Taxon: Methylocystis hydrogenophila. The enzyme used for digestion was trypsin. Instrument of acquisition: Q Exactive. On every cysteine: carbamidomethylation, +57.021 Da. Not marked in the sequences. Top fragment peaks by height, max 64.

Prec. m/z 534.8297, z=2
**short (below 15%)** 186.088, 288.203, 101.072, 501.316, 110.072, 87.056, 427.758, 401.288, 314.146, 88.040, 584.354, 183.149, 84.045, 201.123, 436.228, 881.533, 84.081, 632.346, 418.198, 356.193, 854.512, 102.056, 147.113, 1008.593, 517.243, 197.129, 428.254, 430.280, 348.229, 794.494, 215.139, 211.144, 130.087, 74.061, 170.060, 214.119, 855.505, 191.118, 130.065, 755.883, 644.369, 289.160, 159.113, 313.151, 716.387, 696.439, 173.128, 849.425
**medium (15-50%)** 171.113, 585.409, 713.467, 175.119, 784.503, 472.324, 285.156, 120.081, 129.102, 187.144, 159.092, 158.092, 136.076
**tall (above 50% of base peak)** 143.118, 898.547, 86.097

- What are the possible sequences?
    AVNAQLAILR (99%)

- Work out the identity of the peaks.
  Imm-Q-NH3 (84.045); Imm-L/I (86.097); Imm-N (87.056); Imm-Q (101.072); a2 (143.118); y1-NH3 (158.092); b2 (171.113); y1 (175.119); NA internal (186.088); VN internal (214.119); b3 (285.156); y2 (288.203); NAQ internal (314.146); b4 (356.193); y3 (401.288); y4 (472.324); y5 (585.409); y6-NH3 (696.439); y6 (713.467); y7 (784.503); y8 (898.547)

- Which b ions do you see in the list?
  b2, b3 and b4.

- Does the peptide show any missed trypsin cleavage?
  Zero.